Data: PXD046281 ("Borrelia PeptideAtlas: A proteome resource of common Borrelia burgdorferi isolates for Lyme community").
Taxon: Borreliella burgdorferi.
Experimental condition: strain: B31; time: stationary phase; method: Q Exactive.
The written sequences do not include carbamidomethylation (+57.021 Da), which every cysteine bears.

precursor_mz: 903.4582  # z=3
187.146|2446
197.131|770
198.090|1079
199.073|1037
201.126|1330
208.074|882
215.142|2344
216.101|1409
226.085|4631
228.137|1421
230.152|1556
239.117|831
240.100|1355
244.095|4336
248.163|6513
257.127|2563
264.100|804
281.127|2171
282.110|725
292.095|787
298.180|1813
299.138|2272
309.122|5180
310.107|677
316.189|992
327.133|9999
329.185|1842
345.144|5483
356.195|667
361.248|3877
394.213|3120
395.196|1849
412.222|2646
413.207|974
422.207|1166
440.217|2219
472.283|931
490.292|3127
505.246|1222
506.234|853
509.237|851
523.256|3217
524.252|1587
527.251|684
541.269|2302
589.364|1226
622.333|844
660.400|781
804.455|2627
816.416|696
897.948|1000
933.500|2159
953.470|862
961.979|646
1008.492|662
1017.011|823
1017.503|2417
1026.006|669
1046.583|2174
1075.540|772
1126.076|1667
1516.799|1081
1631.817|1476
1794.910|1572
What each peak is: {"248.163": "y2", "361.248": "y3", "490.292": "y4", "589.364": "y5", "660.400": "y6", "804.455": "y8", "933.500": "y9", "1046.583": "y10", "226.085": "b2", "327.133": "b3", "440.217": "b4", "541.269": "b5", "230.152": "y2-H2O", "472.283": "y4-H2O", "1516.799": "y15-H2O", "1631.817": "y16-H2O", "816.416": "y16-H2O^2", "1794.910": "y17-H2O", "897.948": "y17-H2O^2", "961.979": "y18-H2O^2", "1026.006": "y19-H2O^2", "1075.540": "y20-H2O^2", "1126.076": "y21-H2O^2", "208.074": "b2-H2O", "309.122": "b3-H2O", "310.107": "b3-NH3", "422.207": "b4-H2O", "523.256": "b5-H2O", "198.090": "a2", "299.138": "a3", "412.222": "a4", "187.146": "int TI-CO", "197.131": "int TI-H2O", "201.126": "int TV", "215.142": "int TI", "216.101": "int NT", "228.137": "int VQ", "257.127": "int QQ", "298.180": "int TIT-H2O", "316.189": "int TIT", "329.185": "int NTI", "345.144": "int EGSA", "356.195": "int VQQ", "524.252": "b5-H2O M+1"}
Leading candidate: (pyro)-ENTITVQQYDSN(deam)GTKLEGSAVEITK, moderate, 70%; alternatively (pyro)-ENTITVQQYDSNGTKLEGSAVEITK isolated at M+1, very weak, 25%
Deamidation and a 13C precursor both add about 1 Da.
Measured neutral mass: 2707.353 Da